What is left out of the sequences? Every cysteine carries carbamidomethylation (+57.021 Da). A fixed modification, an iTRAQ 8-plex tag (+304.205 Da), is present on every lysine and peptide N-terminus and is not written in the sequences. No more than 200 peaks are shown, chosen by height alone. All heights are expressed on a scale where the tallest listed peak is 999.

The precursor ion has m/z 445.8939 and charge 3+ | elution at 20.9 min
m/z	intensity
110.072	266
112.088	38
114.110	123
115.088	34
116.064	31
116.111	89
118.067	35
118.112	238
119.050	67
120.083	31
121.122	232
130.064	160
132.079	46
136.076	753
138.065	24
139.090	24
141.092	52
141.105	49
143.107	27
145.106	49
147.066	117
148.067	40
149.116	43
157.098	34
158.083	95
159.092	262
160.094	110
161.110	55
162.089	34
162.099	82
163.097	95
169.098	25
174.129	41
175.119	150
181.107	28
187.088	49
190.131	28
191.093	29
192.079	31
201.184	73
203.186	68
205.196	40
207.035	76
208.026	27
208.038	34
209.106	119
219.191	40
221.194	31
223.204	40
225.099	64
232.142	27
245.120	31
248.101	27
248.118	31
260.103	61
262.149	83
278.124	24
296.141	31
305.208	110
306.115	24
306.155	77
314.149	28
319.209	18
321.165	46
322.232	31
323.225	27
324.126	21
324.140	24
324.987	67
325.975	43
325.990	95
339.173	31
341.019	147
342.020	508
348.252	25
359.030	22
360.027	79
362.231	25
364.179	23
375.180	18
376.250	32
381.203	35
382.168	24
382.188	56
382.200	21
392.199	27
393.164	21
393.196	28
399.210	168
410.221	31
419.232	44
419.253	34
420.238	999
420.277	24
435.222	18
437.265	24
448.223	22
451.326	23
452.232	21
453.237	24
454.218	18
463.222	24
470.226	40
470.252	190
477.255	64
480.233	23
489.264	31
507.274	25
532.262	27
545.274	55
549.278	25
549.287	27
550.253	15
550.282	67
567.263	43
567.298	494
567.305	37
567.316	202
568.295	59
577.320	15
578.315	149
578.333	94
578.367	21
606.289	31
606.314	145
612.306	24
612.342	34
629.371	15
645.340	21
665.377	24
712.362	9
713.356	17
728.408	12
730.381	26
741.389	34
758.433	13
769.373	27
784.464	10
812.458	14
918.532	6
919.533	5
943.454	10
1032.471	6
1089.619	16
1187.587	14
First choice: DWYPAHSR (prob. 0.99)
Modifications: only the fixed ones
Molecular formula: C54[13C]7H86N17[15N]O16
Monoisotopic mass: 1334.6674 Da
Precursor error: -5.7 ppm
Intensity explained: 48%
Bonds covered: 7 of 7
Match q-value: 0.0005
Residues whose order the peaks leave open: none
Matched peaks:
* 175.119 = y1
* 262.149 = y2
* 399.210 = y3
* 470.252 = y4
* 567.298 = y5
* 420.238 = b1
* 606.314 = b2
* 769.373 = b3
* 245.120 = y2-17
* 381.203 = y3-18
* 382.188 = y3-17
* 452.232 = y4-18
* 549.287 = y5-18
* 550.282 = y5-17
* 712.362 = y6-18
* 578.333 = a2
* 741.389 = a3
* 169.098 = internal PA
* 225.099 = internal HS
* 306.155 = internal PAH
* 110.072 = Imm-H
* 112.088 = Imm-R-17
* 136.076 = Imm-Y
* 159.092 = Imm-W
* 114.110 = reporter ion
* 116.111 = reporter ion
* 118.112 = reporter ion
* 121.122 = reporter ion

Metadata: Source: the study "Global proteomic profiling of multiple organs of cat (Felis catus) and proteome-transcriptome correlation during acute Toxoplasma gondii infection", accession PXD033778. Sample organism: Felis catus. The sample: time: 7 days post-infection. The peptides result from digestion with trypsin. Acquired on TripleTOF 5600.